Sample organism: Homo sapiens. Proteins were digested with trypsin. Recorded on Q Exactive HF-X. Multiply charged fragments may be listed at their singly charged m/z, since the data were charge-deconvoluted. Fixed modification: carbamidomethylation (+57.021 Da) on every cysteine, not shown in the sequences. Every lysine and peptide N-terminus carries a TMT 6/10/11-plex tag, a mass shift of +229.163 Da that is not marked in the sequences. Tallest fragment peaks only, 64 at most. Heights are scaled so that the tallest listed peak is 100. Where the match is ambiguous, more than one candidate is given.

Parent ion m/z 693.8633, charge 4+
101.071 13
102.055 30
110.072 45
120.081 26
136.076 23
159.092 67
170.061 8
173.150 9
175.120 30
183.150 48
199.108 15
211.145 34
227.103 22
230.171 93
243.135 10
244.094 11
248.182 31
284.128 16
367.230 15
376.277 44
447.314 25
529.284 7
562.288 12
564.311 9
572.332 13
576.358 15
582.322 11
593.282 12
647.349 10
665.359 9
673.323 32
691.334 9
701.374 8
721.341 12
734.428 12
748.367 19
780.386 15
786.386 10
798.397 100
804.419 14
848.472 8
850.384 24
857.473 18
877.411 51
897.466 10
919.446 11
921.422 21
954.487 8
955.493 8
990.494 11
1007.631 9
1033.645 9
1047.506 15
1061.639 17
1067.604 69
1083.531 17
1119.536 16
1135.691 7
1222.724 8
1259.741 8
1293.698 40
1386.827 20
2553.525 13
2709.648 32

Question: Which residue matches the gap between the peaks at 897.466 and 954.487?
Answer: The observed gap, 57.021, agrees with the residue mass of glycine (G), 57.021.

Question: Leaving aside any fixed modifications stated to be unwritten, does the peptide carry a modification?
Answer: No, nothing to report.

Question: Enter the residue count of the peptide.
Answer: Peptide length = 23 residues.

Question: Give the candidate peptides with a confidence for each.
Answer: HGGTTDVGEPLWPEPLGVEHFLR [99%]

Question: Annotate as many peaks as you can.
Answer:
| m/z | ion |
|---|---|
| 798.397 | b6+ |
| 230.171 | whole tag |
| 1067.604 | y9+ |
| 159.092 | imm(W) |
| 110.072 | imm(H) |
| 1293.698 | y11+ |
| 102.055 | imm(E) |
| 175.120 | y1+ |
| 120.081 | imm(F) |
| 857.473 | y7+ |
| 1083.531 | b9+ |
| 284.128 | int. GEP |
| 780.386 | b6-H2O+ |
| 367.230 | b1+ |
| 572.332 | y4+ |
| 582.322 | b4+ |
| 647.349 | y11++ |
| 897.466 | b7+ |
| 564.311 | b4-H2O+ |
| 665.359 | b5-H2O+ |
| 955.493 | b8+ 13C |
| 701.374 | y5+ |
| 954.487 | b8+ |

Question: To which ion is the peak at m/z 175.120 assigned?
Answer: m/z 175.120 is labelled y1+, which refers to the last residue (R), charge 1+.

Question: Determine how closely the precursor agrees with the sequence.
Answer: Calculated m/z: 693.8631; error: +0.2 ppm.

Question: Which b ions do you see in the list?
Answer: b1, b4, b6, b7, b8 and b9.

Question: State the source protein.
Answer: Up-regulator of cell proliferation (URGCP, Q8TCY9), residues 596 to 618.